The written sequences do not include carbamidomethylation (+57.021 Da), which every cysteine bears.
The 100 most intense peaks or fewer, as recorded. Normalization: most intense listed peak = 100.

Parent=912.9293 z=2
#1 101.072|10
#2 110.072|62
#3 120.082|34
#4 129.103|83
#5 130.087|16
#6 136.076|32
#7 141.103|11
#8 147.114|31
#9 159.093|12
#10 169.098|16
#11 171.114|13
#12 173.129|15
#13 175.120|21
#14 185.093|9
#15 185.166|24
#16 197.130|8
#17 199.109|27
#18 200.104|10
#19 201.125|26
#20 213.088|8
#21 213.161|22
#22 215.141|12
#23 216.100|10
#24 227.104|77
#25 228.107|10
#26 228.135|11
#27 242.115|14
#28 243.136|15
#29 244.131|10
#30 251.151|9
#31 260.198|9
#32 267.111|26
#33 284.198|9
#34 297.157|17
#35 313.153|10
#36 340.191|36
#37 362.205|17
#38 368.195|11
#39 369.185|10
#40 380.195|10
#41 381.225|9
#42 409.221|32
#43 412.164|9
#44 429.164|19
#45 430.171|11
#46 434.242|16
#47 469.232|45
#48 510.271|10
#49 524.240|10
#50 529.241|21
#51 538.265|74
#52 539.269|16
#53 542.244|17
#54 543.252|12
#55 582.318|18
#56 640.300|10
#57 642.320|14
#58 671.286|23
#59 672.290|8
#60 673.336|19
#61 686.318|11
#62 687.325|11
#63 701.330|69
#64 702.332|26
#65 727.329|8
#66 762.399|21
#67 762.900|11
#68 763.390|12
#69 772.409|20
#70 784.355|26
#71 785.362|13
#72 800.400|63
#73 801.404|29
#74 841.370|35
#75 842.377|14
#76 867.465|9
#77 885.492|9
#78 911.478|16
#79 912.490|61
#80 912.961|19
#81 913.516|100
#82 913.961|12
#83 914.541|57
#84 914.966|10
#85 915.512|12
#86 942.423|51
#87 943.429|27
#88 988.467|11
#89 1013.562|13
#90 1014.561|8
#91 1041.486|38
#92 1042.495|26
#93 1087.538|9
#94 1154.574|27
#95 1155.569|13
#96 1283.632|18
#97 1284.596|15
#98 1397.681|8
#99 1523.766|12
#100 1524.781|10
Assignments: 147.114 -> y1 | 362.205 -> y3 | 640.300 -> y5 | 727.329 -> y6 | 784.355 -> y7 | 841.370 -> y8 | 942.423 -> y9 | 1041.486 -> y10 | 1154.574 -> y11 | 1283.632 -> y12 | 642.320 -> y12++ | 763.390 -> y14++ | 429.164 -> b4 | 542.244 -> b5 | 671.286 -> b6 | 129.103 -> y1-H2O | 130.087 -> y1-NH3 | 524.240 -> b5-H2O | 216.100 -> internal-TGG | 340.191 -> internal-PEL | 469.232 -> internal-PELE | 582.318 -> internal-PELEI | 136.076 -> imm(Y) | 430.171 -> b4 M+1 | 543.252 -> b5 M+1 | 672.290 -> b6 M+1 | 785.362 -> y7 M+1 | 842.377 -> y8 M+1 | 943.429 -> y9 M+1 | 1042.495 -> y10 M+1 | 1155.569 -> y11 M+1
Best match: SDPELEIVTGGSYDNTK (firm)
Monoisotopic mass: 1823.8425 Da
Bond coverage: 12 of 16
Protein: Multifunctional fusion protein (PUT2, Q5AK46)
Residues: 440-456
Species: Candida albicans
Neutral mass: 1823.844 Da
Residues whose order the peaks leave open: S1-P3, Y13-D14, N15-T16

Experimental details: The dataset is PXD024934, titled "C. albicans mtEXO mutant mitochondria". The biological material was derived from Candida albicans. Recorded for this sample: material: isolated mitochondria; extract: FASP trypsin digest. Proteins were subjected to digestion with trypsin. The instrument was LTQ Orbitrap Elite, and the fragmentation method was HCD.